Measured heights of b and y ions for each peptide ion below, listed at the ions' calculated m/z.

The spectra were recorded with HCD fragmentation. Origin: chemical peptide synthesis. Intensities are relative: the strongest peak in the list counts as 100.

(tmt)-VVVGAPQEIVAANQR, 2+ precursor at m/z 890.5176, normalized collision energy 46
1451.797  2 y14
1352.728  2 y13
1253.660  3 y12
1125.601  6 y10
1009.588  4 b8
900.490  2 y8
880.545  3 b7
771.447  7 y7
658.363  5 y6
655.434  41 b5
584.397  37 b4
559.295  7 y5
527.375  22 b3
488.258  6 y4
428.307  54 b2
417.220  5 y3
329.239  100 b1
303.178  8 y2
175.119  24 y1

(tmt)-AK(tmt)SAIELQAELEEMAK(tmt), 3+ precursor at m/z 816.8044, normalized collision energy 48
1171.745  3 b7
1149.602  1 y8
1078.565  1 y7
1058.661  12 b6
949.523  4 y6
929.618  7 b5
836.439  6 y5
816.534  14 b4
750.445  3 b10++
745.497  10 b3
707.396  10 y4
685.924  4 b9++
658.465  6 b2
650.405  21 b8++
586.376  23 b7++
578.353  16 y3
529.834  100 b6++
465.313  35 b5++
447.313  30 y2
408.771  65 b4++
376.276  35 y1
373.252  20 b3++
329.736  4 b2++
301.207  9 b1

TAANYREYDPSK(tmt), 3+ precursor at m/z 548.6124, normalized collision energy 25
1084.469  25 b9
969.442  4 b8
806.379  3 b7
771.891  12 y11++
736.373  100 y10++
700.854  31 y9++
675.387  5 y4
643.833  13 y8++
562.301  5 y7++
560.361  54 y3
542.738  11 b9++
463.308  14 y2
403.693  2 b7++
376.276  10 y1
358.172  2 b4
338.197  5 y4++
280.684  60 y3++
244.129  8 b3
173.092  38 b2

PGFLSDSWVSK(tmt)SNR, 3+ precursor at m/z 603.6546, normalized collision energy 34
919.552  2 y6
856.452  64 y13++
827.941  36 y12++
820.484  4 y5
754.407  54 y11++
697.865  100 y10++
654.349  25 y9++
596.835  78 y8++
553.319  8 y7++
502.266  2 b5
460.280  7 y6++
415.234  6 b4
410.746  10 y5++
376.194  3 y3
302.150  54 b3
289.162  1 y2
175.119  20 y1
155.081  62 b2

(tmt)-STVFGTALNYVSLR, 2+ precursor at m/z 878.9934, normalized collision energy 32
1582.868  15 b13
1469.784  10 b12
1440.785  36 y13
1382.752  18 b11
1339.737  30 y12
1283.683  18 b10
1240.668  88 y11
1120.620  33 b9
1093.600  73 y10
1036.579  18 y9
1006.577  33 b8
935.531  24 y8
893.493  43 b7
864.494  28 y7
822.456  30 b6
751.410  16 y6
721.408  24 b5
664.387  57 b4
637.367  19 y5
517.318  100 b3
474.303  10 y4
418.250  77 b2
375.235  16 y3
317.202  61 b1
288.203  28 y2
175.119  72 y1

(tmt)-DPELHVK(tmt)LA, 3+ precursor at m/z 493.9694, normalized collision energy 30
821.435  3 b5
796.524  8 y5
684.377  70 b4
659.465  57 y4
639.385  3 b7++
571.292  56 b3
568.355  48 y8++
560.397  73 y3
460.756  24 b6++
455.308  42 y6++
442.250  4 b2
411.221  100 b5++
398.766  30 y5++
345.197  54 b1